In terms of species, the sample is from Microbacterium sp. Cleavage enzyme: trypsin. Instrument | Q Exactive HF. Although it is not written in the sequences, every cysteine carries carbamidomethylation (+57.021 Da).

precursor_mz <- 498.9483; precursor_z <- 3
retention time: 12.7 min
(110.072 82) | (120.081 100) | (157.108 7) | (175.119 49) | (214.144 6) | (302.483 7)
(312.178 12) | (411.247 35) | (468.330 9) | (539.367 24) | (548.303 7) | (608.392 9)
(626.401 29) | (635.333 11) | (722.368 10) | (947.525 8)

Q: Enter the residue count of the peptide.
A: Number of residues: 13.

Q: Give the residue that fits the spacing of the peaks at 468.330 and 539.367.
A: The gap is 71.037, which matches alanine (A), residue mass 71.037.

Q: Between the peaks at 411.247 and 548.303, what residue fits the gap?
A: The peaks are 137.056 apart, matching histidine (H) with residue mass 137.059.

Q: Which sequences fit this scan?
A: RVIVASFSSHVHR - almost certain, 99%

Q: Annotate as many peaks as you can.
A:
- y1 +R, 175.119
- y2 +H, 312.178
- y3 +V, 411.247
- y4 +H, 548.303
- y5 +S, 635.333
- y6 +S, 722.368
- b4, 468.330
- b5 +A, 539.367
- b6 +S, 626.401
- b9 +FSS, 947.525
- y1-H2O, 157.108
- b2-NH3(2+), 120.081
- b6-H2O, 608.392
- imm(H), 110.072

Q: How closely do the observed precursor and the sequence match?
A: Calculated m/z: 498.9478; error: +1.0 ppm.

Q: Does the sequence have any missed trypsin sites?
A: 1, located after R1.

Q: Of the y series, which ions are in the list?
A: y1, y2, y3, y4, y5 and y6.

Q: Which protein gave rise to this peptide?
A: Ribonuclease J (NMQ05_10300, A0ACD4B1R2, Microbacterium maritypicum), residues 232 to 244; it is shared, with other genes numbering 1.